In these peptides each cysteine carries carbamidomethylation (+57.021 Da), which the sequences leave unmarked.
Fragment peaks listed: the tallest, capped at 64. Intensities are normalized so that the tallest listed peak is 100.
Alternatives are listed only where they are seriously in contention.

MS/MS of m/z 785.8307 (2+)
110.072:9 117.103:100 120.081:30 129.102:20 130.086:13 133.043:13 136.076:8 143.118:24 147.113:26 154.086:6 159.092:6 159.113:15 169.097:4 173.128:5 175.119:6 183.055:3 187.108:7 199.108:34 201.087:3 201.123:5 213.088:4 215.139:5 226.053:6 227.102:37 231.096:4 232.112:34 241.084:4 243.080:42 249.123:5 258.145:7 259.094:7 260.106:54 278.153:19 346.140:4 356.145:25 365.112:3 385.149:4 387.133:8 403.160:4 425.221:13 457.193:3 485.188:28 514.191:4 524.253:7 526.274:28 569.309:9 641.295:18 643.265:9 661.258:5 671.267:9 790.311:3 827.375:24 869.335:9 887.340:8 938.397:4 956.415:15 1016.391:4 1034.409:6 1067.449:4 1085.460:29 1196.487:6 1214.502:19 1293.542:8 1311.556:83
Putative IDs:
1. VCPEEEWDTFMK 0.99
Mass error: -0.7 ppm | Matched intensity: 65% | Bond coverage: 10 of 11 | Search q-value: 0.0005 | Protein match: tRNA (cytosine(34)-C(5))-methyltransferase (LOC118277603, A0A9R0DS07) | Location: 76-87 | Species: Spodoptera frugiperda | Order not fixed by the main ion series: V1-C2
Assigned peaks:
mz,ion
147.113,y1
278.153,y2
425.221,y3
526.274,y4
641.295,y5
827.375,y6
956.415,y7
1085.460,y8
1214.502,y9
1311.556,y10
260.106,b2
129.102,y1-H2O
130.086,y1-NH3
1067.449,y8-H2O
1196.487,y9-H2O
1293.542,y10-H2O
232.112,a2
199.108,int PE-CO
227.102,int PE
231.096,int EE-CO
249.123,int TF
259.094,int EE
356.145,int PEE
385.149,int WDT-H2O
387.133,int CPE
403.160,int WDT
485.188,int PEEE
671.267,int PEEEW
120.081,immonium F
133.043,immonium C(cam)
159.092,immonium W

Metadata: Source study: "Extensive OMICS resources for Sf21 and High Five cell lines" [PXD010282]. Organisms in this study: Spodoptera frugiperda and Trichoplusia ni. Conditions of this sample: strain: Sf21; material: cells; extract: tryptic peptides, high pH reversed-phase prefractionated; method: MaxQuant Andromeda peak list, HCD FTMS. The protease here was trypsin. Processing: isotope clusters collapsed and converted to charge 1; other peaks left as measured.